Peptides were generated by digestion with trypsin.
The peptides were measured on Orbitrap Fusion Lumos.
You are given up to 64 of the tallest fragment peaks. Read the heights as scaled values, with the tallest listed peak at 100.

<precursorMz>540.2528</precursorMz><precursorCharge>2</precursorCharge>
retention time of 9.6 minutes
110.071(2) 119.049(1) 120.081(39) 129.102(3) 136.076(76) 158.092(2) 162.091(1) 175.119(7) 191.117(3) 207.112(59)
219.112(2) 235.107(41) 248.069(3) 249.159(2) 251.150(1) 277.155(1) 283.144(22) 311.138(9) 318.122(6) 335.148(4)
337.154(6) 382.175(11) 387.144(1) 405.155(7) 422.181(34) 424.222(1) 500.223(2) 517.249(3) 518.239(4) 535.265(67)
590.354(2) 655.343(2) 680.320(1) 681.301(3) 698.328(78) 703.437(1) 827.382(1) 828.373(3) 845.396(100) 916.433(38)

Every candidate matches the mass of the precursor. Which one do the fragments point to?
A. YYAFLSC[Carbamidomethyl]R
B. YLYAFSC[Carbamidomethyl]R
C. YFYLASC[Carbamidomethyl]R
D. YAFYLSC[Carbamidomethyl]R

D
In terms of matched b and y ions, the counts are 5 for A, 5 for B, 5 for C and 9 for D.

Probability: 99%
Marked peaks: immonium F at 120.081, immonium Y at 136.076, y(1)-NH3 at 158.092, y(1) at 175.119, internal AF-CO at 191.117, a(2) at 207.112, internal AF at 219.112, b(2) at 235.107, internal SC[Carbamidomethyl] at 248.069, internal YL-CO at 249.159, internal YL at 277.155, internal FY-CO at 283.144, internal FY at 311.138, y(2)-NH3 at 318.122, y(2) at 335.148, b(3) at 382.175, y(3)-NH3 at 405.155, y(3) at 422.181, internal FYL at 424.222, y(4)-H2O at 517.249, y(4)-NH3 at 518.239, y(4) at 535.265, y(5)-H2O at 680.320, y(5)-NH3 at 681.301, y(5) at 698.328, y(6)-H2O at 827.382, y(6)-NH3 at 828.373, y(6) at 845.396, y(7) at 916.433